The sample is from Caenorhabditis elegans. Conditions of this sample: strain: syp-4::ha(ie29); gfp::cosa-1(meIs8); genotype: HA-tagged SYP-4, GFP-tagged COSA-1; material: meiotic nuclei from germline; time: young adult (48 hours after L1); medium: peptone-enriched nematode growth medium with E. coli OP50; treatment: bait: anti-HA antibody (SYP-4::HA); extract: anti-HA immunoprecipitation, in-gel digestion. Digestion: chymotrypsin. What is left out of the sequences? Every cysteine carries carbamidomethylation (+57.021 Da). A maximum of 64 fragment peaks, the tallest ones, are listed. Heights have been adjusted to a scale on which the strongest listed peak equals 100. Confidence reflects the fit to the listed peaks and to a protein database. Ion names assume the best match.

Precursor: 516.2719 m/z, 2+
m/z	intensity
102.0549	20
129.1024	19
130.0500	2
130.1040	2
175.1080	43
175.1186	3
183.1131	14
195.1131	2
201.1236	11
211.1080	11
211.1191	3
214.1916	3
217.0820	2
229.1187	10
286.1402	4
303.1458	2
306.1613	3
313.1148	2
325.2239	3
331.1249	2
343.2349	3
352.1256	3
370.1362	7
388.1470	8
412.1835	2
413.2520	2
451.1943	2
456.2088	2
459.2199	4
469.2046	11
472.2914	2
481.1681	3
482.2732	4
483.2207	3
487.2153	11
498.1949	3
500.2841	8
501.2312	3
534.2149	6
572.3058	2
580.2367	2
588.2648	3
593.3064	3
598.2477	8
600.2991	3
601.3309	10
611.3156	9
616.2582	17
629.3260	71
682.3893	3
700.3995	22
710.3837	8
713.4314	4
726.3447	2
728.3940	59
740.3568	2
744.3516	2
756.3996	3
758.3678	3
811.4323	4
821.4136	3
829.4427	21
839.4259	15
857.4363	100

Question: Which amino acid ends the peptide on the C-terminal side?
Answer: Glycine (G)

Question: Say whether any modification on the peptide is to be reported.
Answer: Modifications to report: none.

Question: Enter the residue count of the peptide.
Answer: Number of residues: 11.

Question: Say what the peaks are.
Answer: y2 = 175.1080 | b5 = 413.2520 | b6 = 500.2841 | b7 = 629.3260 | b8 = 728.3940 | b9 = 857.4363 | y3-18 = 286.1402 | b6-18 = 482.2732 | b7-18 = 611.3156 | b7-18(2+) = 306.1613 | b8-18 = 710.3837 | b9-18 = 839.4259 | a2 = 214.1916 | a6 = 472.2914 | a7 = 601.3309 | a8 = 700.3995 | a9 = 829.4427 | int. EV-28 = 201.1236 | int. EV-18 = 211.1080 | int. SE = 217.0820 | int. EV = 229.1187 | int. GGSE = 331.1249 | imm E = 102.0549

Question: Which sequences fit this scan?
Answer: {"KIGGGSEVEVG": "99%"}

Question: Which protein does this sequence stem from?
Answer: Chaperonin homolog Hsp-60, mitochondrial (hsp-60, P50140), residues 396 to 406; it is shared, with other genes numbering 1.

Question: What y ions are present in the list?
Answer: y2.